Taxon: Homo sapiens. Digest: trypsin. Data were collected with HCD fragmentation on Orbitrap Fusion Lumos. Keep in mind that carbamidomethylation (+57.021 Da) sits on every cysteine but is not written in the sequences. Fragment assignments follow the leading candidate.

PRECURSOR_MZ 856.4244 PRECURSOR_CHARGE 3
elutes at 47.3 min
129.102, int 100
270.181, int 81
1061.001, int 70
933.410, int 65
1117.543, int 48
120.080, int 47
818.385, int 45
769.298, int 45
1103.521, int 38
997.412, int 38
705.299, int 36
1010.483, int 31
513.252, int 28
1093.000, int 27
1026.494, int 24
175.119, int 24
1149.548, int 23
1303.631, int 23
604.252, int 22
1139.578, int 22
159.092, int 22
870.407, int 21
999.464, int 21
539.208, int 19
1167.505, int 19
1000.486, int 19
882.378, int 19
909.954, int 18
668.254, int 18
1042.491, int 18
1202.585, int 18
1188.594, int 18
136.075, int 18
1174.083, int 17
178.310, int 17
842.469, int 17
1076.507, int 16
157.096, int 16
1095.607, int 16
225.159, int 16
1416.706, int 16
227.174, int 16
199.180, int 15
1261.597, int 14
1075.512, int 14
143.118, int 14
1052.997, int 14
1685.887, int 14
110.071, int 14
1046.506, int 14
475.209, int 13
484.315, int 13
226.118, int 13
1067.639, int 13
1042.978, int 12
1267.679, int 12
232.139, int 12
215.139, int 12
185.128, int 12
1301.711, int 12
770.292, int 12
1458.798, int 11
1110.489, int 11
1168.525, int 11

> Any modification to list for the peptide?
Yes. To be listed: oxidation on M21.

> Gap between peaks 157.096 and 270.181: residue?
The separation is 113.085, consistent with leucine or isoleucine (L/I) at residue mass 113.084.

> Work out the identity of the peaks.
175.119: y1+, 232.139: y2+, 539.208: y4+, 668.254: y5+, 769.298: y6+, 882.378: y7+, 997.412: y8+, 1110.489: y9+, 1167.505: y10+, 1042.491: y19++, 1093.000: y20++, 1149.548: y21++, 157.096: b2+, 270.181: b3+, 484.315: b5+, 842.469: b8+, 1095.607: b11+, 1685.887: b17+, 475.209: y4-CH4SO+, 604.252: y5-CH4SO+, 705.299: y6-CH4SO+, 818.385: y7-CH4SO+, 933.410: y8-CH4SO+, 1010.483: y19-CH4SO++, 1061.001: y20-CH4SO++, 1117.543: y21-CH4SO++, 129.102: a2+, 120.080: imm(F)

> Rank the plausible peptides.
- GVILTSDRPGVFSAGLDLTEM(+15.99)CGR, near certain

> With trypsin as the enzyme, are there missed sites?
The peptide contains none.

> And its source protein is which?
Enoyl-CoA delta isomerase 1, mitochondrial (ECI1, P42126), residues 93 to 116.

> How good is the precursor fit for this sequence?
Error -0.2 ppm vs. calculated m/z 856.4246.